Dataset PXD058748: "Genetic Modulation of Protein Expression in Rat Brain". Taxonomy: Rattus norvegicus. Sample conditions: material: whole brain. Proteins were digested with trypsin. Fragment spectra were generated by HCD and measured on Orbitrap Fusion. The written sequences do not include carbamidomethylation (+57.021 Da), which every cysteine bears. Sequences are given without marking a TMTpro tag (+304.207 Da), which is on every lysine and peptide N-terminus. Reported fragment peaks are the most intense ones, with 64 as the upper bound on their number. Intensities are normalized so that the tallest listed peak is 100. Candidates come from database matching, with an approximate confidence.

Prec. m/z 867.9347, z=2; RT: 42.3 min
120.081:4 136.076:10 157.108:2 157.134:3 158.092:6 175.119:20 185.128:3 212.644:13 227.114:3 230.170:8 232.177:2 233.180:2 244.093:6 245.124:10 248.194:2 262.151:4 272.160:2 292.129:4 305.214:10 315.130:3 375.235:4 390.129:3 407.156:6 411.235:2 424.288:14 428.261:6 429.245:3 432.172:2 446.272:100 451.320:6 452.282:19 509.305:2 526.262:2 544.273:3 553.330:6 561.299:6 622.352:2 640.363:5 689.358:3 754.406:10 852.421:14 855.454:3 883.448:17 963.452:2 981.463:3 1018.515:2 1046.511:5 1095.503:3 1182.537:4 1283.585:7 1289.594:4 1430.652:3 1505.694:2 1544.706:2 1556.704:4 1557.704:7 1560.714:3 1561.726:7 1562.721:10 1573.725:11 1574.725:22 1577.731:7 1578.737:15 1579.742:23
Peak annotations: 120.081 (immonium F), 136.076 (immonium Y), 157.108 (y1-18), 157.134 (int(AL-28)), 158.092 (y1-17), 175.119 (y1), 185.128 (int(AL)), 244.093 (int(NE)), 245.124 (y2-17), 262.151 (y2), 272.160 (int(ALS)), 292.129 (int(YQ)), 305.214 (cleaved tag), 315.130 (int(QDA)), 375.235 (y3), 407.156 (int(NEY)), 424.288 (a1), 428.261 (y4-18), 429.245 (y4-17), 432.172 (int(TSNE)), 446.272 (y4), 452.282 (b1), 544.273 (y5-17), 553.330 (b2), 561.299 (y5), 622.352 (b3-18), 640.363 (b3), 689.358 (y6), 754.406 (b4), 852.421 (y7), 855.454 (a5), 883.448 (b5), 963.452 (y8-18), 981.463 (y8), 1018.515 (a6), 1046.511 (b6), 1095.503 (y9), 1182.537 (y10), 1283.585 (y11), 1289.594 (b8)
Peptide: FTSNEYQDALSR
Probability correct: 0.99
PTMs: only the fixed ones | Calculated mass: 1733.8545 Da | Error: +0.2 ppm | Backbone bonds with an ion: 11 of 11 | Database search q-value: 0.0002 | Taxon: Rattus norvegicus | Measured neutral mass: 1733.855 Da | Residues whose order the peaks leave open: none